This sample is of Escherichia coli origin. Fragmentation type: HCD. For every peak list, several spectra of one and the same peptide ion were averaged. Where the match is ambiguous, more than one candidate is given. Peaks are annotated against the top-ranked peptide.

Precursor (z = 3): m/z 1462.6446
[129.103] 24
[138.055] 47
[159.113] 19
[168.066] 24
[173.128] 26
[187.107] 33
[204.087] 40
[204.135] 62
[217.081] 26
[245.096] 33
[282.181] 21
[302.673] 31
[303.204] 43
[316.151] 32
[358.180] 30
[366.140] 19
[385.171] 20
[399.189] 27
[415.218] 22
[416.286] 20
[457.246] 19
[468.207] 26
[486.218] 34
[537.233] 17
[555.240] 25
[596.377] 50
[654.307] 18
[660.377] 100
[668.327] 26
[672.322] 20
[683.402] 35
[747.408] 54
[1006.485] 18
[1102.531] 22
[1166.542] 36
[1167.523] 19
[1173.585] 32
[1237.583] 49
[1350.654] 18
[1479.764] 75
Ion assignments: 129.103 [y1-18]; 159.113 [a2]; 187.107 [b2]; 204.135 [y2]; 282.181 [b3-18]; 303.204 [y3]; 316.151 [int(SID)]; 358.180 [int(PM(+15.99)I)]; 415.218 [b4]; 416.286 [y4]; 457.246 [int(PM(+15.99)IV)]; 596.377 [y6-64]; 660.377 [y6]; 672.322 [b7-18]; 683.402 [y7-64]; 747.408 [y7]; 1102.531 [y10-64]; 1166.542 [y10]; 1173.585 [y11-64]; 1237.583 [y11]; 1350.654 [y12]
Sequence: VSIDTSSLQYENDDLM(+15.99)RPDFNN(+0.98)DDYAIAC(+57.02)C(+57.02)VSPM(+15.99)IVGK - outside chance, 30%; else VSIDTSSLQYENDDLM(+15.99)RPDFN(+0.98)NDDYAIAC(+57.02)C(+57.02)VSPM(+15.99)IVGK - outside chance, 30%; else VSIDTSSLQYEN(+0.98)DDLM(+15.99)RPDFNNDDYAIAC(+57.02)C(+57.02)VSPM(+15.99)IVGK - outside chance, 30%
Localization is not certain.
Source protein: Formate acetyltransferase 1 (pflB, P09373)